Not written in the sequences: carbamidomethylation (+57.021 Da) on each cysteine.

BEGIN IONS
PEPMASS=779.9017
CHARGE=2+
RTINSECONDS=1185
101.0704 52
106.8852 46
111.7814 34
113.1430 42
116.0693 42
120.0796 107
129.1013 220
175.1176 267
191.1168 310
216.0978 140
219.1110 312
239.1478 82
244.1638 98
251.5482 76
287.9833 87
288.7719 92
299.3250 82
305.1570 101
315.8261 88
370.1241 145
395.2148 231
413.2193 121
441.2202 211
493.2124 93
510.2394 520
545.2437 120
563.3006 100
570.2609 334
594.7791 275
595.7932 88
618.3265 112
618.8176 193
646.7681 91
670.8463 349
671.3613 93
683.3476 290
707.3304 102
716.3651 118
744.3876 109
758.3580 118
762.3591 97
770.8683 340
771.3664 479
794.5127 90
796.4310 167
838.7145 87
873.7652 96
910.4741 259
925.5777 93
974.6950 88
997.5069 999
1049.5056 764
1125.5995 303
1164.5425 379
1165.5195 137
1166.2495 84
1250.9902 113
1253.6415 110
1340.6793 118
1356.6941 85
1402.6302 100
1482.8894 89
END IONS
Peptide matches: {"AFSQKSNLIEHER": "99%"}
Modified residues: none | Theoretical neutral mass: 1557.7900 Da | Measured neutral mass: 1557.789 Da | Order not shown by the fragments: H11-E12
Ions assigned:
175.1176 → y1
441.2202 → y3
570.2609 → y4
683.3476 → y5
796.4310 → y6
910.4741 → y7
997.5069 → y8
1125.5995 → y9
563.3006 → y9^2
1253.6415 → y10
1340.6793 → y11
670.8463 → y11^2
744.3876 → y12^2
219.1110 → b2
618.3265 → y10-H2O^2
618.8176 → y10-NH3^2
191.1168 → a2
216.0978 → int SQ
101.0704 → Q immonium
120.0796 → F immonium

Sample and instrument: Fragmentation: HCD. Material: synthetic peptides.